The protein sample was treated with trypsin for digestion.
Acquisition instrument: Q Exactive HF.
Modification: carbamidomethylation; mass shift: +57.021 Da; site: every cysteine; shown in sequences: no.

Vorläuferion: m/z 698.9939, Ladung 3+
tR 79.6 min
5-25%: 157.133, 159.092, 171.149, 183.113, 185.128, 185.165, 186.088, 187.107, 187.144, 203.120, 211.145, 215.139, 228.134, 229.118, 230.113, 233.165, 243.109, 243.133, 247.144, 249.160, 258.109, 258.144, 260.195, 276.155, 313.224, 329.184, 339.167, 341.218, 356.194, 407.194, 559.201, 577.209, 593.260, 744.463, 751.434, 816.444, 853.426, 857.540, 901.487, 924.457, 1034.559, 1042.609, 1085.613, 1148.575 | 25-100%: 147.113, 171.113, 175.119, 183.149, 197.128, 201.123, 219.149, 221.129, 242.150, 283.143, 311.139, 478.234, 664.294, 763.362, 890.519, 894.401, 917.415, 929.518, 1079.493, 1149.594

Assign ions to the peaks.
147.113: y1 | 171.113: b2 | 242.150: b3 | 258.109: internal-ADA | 258.144: y2-H2O | 276.155: y2 | 313.224: a4 | 329.184: internal-AAVS | 341.218: b4 | 407.194: y3 | 478.234: y4 | 593.260: y5 | 664.294: y6 | 763.362: y7 | 894.401: y8 | 917.415: b10 | 1079.493: y10

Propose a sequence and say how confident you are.
VAAVSSGSEEVGQMVADAMEK
How sure: firm, 99%